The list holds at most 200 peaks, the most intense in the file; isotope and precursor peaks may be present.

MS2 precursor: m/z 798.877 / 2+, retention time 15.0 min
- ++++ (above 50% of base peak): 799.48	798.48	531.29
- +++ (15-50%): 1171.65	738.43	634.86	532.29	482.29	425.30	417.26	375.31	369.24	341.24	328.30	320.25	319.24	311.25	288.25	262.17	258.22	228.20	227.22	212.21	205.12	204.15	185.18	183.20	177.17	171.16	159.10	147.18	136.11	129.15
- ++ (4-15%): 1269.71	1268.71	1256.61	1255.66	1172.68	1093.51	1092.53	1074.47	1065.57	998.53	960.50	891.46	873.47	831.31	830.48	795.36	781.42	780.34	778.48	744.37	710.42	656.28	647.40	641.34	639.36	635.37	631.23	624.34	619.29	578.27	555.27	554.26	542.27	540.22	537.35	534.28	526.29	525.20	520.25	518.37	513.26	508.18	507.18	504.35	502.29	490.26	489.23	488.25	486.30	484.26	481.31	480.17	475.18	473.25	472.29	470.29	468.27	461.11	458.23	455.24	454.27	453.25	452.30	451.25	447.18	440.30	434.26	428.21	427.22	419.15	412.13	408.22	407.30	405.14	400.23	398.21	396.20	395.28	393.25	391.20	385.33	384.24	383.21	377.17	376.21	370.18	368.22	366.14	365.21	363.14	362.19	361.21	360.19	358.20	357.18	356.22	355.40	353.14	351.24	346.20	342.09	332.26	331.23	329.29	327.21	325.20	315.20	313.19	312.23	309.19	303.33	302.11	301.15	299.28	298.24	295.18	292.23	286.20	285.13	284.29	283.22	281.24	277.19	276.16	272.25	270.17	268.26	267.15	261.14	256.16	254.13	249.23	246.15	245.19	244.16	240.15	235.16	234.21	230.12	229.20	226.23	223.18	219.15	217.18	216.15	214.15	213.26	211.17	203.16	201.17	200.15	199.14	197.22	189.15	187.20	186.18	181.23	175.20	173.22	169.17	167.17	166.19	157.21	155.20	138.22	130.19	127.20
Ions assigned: 147.18 -> y1 +K, 204.15 -> y2 +G, 319.24 -> y3 +D, 434.26 -> y4 +D, 531.29 -> y5 +P, 744.37 -> y7 +NV, 873.47 -> y8 +E, 960.50 -> y9 +S, 1074.47 -> y10 +N, 1171.65 -> y11 +P, 1268.71 -> y12 +P, 159.10 -> b2 +AS, 272.25 -> b3 +L, 129.15 -> y1-H2O, 187.20 -> y2-NH3, 302.11 -> y3-NH3, 417.26 -> y4-NH3, 513.26 -> y5-H2O, 311.25 -> b4-H2O, 619.29 -> b7-H2O, 244.16 -> a3, 532.29 -> y5 isotope, 1172.68 -> y11 isotope, 1269.71 -> y12 isotope
Best hit: ASLGPPNSENVPDDGK
ID confidence: 0.99
Mods: none | Intensity explained: 18% | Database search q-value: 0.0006 | Protein: Transcriptional activator protein Pur-beta isoform X1 (LOC726399, A0A7M7GIH1) | Precursor neutral mass: 1595.739 Da | Cleavage: one end was not made by the enzyme

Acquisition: Biological source: Apis mellifera. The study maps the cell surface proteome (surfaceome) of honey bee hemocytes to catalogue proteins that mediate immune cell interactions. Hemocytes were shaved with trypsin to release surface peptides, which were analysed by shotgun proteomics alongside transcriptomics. Recorded for this sample: material: hemocytes; extract: cell-surface tryptic shaving peptides. Protease used: trypsin. MS instrument: Orbitrap Exploris 240 | fragmentation: HCD. Fragments were measured at unit resolution, so match them within 0.5 m/z.